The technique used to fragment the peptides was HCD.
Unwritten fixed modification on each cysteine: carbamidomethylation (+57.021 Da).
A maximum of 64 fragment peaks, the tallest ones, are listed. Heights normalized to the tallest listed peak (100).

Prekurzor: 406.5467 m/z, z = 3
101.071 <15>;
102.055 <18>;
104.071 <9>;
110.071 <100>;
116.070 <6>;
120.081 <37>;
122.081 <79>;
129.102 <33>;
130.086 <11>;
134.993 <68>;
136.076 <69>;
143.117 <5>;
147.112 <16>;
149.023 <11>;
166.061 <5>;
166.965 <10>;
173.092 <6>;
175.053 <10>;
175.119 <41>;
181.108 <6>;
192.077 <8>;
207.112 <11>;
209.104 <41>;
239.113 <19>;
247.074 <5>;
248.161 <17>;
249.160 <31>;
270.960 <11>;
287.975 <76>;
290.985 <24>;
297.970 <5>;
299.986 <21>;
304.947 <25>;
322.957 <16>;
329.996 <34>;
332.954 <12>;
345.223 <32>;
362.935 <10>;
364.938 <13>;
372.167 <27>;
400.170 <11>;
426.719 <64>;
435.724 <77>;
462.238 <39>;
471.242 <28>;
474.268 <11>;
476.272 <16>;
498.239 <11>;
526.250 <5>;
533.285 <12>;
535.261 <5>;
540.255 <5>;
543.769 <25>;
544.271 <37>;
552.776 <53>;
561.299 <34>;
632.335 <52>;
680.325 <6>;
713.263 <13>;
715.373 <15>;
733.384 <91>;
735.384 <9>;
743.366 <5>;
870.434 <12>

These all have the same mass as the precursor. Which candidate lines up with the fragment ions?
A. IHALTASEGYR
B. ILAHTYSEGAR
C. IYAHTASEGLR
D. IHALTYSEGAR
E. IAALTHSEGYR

C. Matched b and y ions by option: 2 for A, 2 for B, 10 for C, 2 for D and 2 for E.

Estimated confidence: 99%
Fragment assignments:
102.055  imm(E)
110.071  imm(H)
136.076  imm(Y)
173.092  internal TA
175.119  y1
181.108  internal AH-CO
209.104  internal AH
239.113  internal HT
249.160  a2
345.223  y3
372.167  internal YAH
426.719  y8-H2O++
435.724  y8++
462.238  y9-H2O++
471.242  y9++
474.268  y4
543.769  y10-H2O++
544.271  y5-NH3
552.776  y10++
561.299  y5
632.335  y6
715.373  y7-H2O
733.384  y7
870.434  y8